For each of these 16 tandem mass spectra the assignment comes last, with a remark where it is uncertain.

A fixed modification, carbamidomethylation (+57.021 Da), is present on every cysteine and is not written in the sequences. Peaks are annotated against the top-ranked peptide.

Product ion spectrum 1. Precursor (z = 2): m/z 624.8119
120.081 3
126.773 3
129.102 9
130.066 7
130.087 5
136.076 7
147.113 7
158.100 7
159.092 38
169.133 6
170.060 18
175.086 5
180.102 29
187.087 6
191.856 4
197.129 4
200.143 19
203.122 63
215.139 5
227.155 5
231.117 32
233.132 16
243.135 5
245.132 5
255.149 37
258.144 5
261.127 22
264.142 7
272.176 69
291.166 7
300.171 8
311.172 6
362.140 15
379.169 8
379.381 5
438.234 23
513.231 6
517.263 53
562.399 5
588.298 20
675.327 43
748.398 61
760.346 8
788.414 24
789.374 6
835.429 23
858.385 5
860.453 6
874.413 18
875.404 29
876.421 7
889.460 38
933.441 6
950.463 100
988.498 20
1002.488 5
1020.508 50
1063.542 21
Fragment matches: no ion series assigned
Leading candidate: no peptide assigned
Measured neutral mass: 1247.609 Da

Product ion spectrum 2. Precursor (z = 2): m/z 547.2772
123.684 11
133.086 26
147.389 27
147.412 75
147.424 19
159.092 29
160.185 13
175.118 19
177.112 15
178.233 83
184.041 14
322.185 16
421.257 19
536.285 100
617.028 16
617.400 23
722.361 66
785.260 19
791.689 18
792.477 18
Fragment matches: no ion series assigned
Leading candidate: no peptide assigned
Measured neutral mass: 1092.540 Da

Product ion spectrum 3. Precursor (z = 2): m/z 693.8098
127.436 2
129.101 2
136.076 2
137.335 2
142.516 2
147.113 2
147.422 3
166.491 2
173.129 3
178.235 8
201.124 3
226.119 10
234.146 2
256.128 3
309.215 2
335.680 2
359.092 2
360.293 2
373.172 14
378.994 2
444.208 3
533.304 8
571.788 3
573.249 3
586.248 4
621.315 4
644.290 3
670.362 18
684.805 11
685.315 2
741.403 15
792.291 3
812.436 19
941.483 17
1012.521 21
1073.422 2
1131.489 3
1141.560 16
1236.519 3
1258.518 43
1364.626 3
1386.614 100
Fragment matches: no ion series assigned
Leading candidate: no confident match
Measured neutral mass: 1385.605 Da

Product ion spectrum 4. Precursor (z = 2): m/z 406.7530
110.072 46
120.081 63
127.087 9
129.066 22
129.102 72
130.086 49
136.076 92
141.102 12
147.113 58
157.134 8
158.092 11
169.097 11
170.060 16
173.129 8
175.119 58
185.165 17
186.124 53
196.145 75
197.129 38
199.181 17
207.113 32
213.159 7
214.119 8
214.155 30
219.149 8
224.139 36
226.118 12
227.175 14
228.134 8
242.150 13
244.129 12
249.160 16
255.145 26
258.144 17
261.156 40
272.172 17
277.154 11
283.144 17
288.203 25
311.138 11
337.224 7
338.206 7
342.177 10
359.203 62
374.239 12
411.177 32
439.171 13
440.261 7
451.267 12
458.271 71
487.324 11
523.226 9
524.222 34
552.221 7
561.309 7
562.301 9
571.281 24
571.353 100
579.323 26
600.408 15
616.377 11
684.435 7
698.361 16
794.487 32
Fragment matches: 175.12 = y_1 +R, 272.17 = y_2 +P, 359.20 = y_3 +S, 458.27 = y_4 +V, 571.35 = y_5 +L, 684.44 = y_6 +L, 242.15 = b_2 +QL, 158.09 = y_1-NH3, 255.15 = y_2-NH3, 342.18 = y_3-NH3, 440.26 = y_4-H2O, 224.14 = b_2-H2O, 337.22 = b_3-H2O, 338.21 = b_3-NH3, 214.16 = a_2
Leading candidate: QLLVSPR, strong
Theoretical neutral mass: 811.4916 Da | Error: -0.2 ppm | Measured neutral mass: 811.491 Da

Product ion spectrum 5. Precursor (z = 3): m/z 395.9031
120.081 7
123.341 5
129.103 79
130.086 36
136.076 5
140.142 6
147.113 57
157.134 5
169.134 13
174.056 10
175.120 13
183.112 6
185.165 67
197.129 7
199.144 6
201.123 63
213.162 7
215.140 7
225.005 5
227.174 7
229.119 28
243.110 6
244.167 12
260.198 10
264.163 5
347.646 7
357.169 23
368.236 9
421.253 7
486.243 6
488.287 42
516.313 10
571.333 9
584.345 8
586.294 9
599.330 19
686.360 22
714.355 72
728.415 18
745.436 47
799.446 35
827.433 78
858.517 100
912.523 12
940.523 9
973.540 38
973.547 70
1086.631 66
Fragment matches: 147.11 = y_1 +K, 260.20 = y_2 +L, 745.44 = y_6, 858.52 = y_7 +L, 973.54 = y_8 +D, 1086.63 = y_9 +L, 213.16 = b_2 +VL, 129.10 = y_1-H2O, 130.09 = y_1-NH3, 421.25 = y_7-NH3^2, 185.17 = a_2, 486.24 = internal SRNQ
Leading candidate: VLDLSRNQLK, strong
Theoretical neutral mass: 1184.6877 Da | Error: -0.2 ppm | From protein: Leucine-rich repeat-containing protein 47-like (LOC113495731, A0A7E5VQ37) | Location: 92-101 | Measured neutral mass: 1184.687 Da

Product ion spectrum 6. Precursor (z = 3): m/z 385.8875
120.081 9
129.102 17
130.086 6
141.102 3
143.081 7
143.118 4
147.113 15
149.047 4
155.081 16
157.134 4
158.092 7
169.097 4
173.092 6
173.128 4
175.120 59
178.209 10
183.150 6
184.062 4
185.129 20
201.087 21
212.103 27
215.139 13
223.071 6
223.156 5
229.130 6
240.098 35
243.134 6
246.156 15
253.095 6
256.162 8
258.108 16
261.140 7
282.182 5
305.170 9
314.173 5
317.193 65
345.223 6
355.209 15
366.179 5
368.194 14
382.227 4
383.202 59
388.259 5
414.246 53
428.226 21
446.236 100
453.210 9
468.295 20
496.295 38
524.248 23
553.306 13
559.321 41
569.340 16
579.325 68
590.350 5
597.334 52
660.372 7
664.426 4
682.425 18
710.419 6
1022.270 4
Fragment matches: no ion series assigned
Leading candidate: unidentified
Measured neutral mass: 1154.641 Da

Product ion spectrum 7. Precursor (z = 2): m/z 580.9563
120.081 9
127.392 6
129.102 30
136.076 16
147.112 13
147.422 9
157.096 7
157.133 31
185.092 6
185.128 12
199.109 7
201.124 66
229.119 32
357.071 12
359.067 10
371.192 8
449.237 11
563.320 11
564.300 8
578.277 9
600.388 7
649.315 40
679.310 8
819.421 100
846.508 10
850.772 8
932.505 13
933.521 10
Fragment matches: no ion series assigned
Leading candidate: no reliable match
Measured neutral mass: 1159.898 Da

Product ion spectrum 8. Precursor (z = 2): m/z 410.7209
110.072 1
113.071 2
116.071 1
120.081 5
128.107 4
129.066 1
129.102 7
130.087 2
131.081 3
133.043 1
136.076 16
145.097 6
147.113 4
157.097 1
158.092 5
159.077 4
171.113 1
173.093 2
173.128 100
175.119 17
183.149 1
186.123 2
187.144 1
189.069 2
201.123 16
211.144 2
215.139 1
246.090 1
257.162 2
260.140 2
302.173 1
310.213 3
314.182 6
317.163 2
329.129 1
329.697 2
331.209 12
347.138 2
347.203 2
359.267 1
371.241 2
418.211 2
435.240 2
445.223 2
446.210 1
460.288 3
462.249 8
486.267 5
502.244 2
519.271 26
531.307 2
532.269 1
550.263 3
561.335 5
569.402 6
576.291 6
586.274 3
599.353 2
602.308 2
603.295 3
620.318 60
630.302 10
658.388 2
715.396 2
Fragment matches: 175.12 = y_1 +R, 331.21 = y_3 +GV, 462.25 = y_4 +M, 519.27 = y_5 +G, 260.14 = y_5^2, 620.32 = y_6 +T, 201.12 = b_2 +SL, 302.17 = b_3 +T, 158.09 = y_1-NH3, 257.16 = y_2-NH3, 314.18 = y_3-NH3, 445.22 = y_4-NH3, 502.24 = y_5-NH3, 602.31 = y_6-H2O, 603.30 = y_6-NH3, 715.40 = y_7-H2O, 173.13 = a_2, 129.10 = internal GV-CO, 131.08 = internal TG-CO, 157.10 = internal GV, 159.08 = internal TG, 187.14 = internal LT-CO, 189.07 = internal GM, 215.14 = internal LT, 246.09 = internal GMG, 347.14 = internal TGMG
Leading candidate: SLTGMGVR, moderate
Measured neutral mass: 819.427 Da

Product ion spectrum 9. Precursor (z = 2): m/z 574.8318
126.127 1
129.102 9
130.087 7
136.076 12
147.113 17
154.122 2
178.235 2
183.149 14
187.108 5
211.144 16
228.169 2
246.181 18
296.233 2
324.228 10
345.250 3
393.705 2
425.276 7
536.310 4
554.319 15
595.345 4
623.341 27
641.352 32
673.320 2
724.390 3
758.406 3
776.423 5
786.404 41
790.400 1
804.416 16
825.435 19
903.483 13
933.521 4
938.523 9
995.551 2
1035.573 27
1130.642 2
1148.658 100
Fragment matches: 147.11 = y_1 +K, 595.35 = y_5, 825.44 = y_7 +ET, 938.52 = y_8 +L, 1035.57 = y_9 +P, 211.14 = b_2 +LP, 324.23 = b_3 +L, 554.32 = b_5 +ET, 129.10 = y_1-H2O, 130.09 = y_1-NH3, 536.31 = b_5-H2O, 183.15 = a_2, 296.23 = a_3, 1148.66 = p, 136.08 = imm Y
Leading candidate: LPLETYALTK, weak
Measured neutral mass: 1147.649 Da

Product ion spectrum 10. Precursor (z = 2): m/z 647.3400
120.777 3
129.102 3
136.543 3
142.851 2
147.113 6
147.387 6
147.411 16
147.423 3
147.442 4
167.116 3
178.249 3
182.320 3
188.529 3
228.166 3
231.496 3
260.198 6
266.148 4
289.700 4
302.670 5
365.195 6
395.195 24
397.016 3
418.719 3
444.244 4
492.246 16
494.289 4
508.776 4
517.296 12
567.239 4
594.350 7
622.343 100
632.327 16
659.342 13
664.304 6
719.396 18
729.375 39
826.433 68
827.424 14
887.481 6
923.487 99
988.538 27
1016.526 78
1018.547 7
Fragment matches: no ion series assigned
Leading candidate: unidentified
Measured neutral mass: 1292.665 Da

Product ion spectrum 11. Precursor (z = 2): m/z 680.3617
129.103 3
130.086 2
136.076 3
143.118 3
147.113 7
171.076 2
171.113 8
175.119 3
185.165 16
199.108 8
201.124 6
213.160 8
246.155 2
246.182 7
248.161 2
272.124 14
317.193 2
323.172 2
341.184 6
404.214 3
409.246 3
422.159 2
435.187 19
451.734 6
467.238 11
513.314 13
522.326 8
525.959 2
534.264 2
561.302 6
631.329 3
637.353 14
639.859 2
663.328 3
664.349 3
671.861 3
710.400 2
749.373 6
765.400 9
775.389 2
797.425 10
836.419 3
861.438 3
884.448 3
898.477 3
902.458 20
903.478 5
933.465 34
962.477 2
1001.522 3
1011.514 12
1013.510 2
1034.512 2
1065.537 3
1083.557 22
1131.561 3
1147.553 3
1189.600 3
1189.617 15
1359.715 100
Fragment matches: no ion series assigned
Leading candidate: none found
Measured neutral mass: 1358.709 Da

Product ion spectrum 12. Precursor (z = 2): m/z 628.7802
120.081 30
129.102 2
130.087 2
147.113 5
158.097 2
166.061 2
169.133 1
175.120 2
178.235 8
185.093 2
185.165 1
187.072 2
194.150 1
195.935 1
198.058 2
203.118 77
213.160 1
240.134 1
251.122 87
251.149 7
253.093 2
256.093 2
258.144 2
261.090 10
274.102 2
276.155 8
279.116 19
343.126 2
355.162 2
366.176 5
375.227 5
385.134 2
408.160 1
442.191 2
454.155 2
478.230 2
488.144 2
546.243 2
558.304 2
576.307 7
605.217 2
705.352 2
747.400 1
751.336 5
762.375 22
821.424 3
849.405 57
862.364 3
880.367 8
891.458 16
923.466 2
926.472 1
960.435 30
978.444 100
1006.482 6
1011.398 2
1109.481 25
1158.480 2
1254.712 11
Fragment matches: no ion series assigned
Leading candidate: no peptide assigned
Measured neutral mass: 1255.546 Da

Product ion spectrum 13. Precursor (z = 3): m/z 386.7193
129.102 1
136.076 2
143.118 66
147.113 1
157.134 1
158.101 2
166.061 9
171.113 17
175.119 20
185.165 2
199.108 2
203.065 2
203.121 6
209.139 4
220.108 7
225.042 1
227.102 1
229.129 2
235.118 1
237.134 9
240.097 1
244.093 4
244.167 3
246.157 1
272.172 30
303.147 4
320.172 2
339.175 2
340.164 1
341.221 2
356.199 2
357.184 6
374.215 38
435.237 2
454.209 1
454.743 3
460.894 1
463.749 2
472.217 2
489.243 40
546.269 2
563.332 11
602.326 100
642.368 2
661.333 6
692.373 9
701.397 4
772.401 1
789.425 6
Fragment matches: no ion series assigned
Leading candidate: unknown
Measured neutral mass: 1157.136 Da

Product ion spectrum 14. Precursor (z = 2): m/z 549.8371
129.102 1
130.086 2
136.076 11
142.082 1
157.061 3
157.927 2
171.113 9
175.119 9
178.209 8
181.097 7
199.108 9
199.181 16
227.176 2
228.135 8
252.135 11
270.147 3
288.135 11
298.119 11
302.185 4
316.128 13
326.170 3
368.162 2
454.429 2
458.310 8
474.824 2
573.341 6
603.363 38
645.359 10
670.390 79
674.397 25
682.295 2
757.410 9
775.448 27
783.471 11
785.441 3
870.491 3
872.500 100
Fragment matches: 175.12 = y_1 +R, 603.36 = y_5, 302.19 = y_5^2, 674.40 = y_6 +A, 775.45 = y_7 +T, 872.50 = y_8 +P, 227.18 = b_2 +LL, 199.18 = a_2, 171.11 = internal PT-CO, 181.10 = internal PT-H2O, 199.11 = internal PT, 252.14 = internal PTA-H2O, 270.15 = internal PTA
Leading candidate: LLPTAPFLAR, strong
Theoretical neutral mass: 1097.6597 Da | Error: -0.1 ppm | Measured neutral mass: 1097.660 Da

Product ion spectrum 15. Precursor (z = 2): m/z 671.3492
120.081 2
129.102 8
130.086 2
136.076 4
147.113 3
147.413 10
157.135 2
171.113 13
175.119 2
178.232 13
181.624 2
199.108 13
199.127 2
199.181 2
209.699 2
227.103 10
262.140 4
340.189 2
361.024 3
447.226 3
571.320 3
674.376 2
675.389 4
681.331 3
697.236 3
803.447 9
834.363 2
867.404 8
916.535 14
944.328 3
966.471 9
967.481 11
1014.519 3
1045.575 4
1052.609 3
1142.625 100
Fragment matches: no ion series assigned
Leading candidate: unassigned
Measured neutral mass: 1340.684 Da

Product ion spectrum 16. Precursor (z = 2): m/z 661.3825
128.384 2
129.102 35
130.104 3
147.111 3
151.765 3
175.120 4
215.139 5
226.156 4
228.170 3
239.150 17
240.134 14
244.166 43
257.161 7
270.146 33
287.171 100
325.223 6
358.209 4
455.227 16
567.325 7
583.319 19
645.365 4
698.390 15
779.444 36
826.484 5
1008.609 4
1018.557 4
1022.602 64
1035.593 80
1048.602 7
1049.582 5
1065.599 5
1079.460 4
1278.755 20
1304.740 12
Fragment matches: no ion series assigned
Leading candidate: none found
Measured neutral mass: 1320.750 Da

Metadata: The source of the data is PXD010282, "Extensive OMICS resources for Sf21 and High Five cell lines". Organisms in this study: Spodoptera frugiperda and Trichoplusia ni. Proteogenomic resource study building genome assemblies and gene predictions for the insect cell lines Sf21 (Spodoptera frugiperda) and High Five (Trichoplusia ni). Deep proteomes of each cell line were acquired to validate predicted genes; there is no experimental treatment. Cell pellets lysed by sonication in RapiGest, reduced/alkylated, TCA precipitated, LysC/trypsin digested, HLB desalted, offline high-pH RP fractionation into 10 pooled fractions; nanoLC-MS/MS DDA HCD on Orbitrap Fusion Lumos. The protein sample was treated with trypsin for digestion. These are deconvoluted peaks, so an ion of higher charge, the precursor included, can appear at its 1+ m/z.